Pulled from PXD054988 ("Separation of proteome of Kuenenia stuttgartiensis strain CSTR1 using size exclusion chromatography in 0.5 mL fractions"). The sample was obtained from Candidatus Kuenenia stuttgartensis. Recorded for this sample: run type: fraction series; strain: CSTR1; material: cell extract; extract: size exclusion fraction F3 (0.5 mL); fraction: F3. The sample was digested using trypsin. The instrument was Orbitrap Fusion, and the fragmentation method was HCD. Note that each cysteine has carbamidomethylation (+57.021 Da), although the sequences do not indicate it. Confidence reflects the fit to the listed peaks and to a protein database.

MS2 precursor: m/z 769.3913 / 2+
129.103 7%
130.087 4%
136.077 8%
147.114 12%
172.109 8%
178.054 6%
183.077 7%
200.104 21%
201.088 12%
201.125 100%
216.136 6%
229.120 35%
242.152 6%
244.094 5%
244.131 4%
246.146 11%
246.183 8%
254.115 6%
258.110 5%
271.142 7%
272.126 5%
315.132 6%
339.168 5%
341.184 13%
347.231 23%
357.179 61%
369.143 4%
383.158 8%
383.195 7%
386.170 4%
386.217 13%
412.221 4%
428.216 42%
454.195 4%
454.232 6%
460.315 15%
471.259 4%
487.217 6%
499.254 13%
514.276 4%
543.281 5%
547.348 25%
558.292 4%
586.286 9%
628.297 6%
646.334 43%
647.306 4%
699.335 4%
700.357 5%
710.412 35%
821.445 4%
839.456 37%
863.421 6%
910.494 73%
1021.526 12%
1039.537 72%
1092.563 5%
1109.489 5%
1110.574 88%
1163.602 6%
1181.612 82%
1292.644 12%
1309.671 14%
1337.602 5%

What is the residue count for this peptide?
Number of residues: 14.

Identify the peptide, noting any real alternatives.
DIQAAEAEYSLTVK (0.99)

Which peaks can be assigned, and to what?
129.103: y1-H2O
130.087: y1-NH3
136.077: immonium Y
147.114: y1
172.109: QA-CO internal
183.077: AE-H2O internal
200.104: QA internal
201.088: AE internal
201.125: a2
229.120: b2
242.152: IQ internal
246.183: y2
254.115: AAE-H2O internal
271.142: QAA internal
272.126: AAE internal
339.168: b3-H2O
347.231: y3
357.179: b3
428.216: b4
460.315: y4
471.259: a5
499.254: b5
547.348: y5
628.297: b6
646.334: y12-H2O²⁺
699.335: b7
710.412: y6
821.445: y7-H2O
839.456: y7
910.494: y8
1021.526: y9-H2O
1039.537: y9
1092.563: y10-H2O
1110.574: y10
1163.602: y11-H2O
1181.612: y11
1292.644: y12-NH3
1309.671: y12

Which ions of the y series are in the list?
y1, y2, y3, y4, y5, y6, y7, y8, y9, y10, y11 and y12.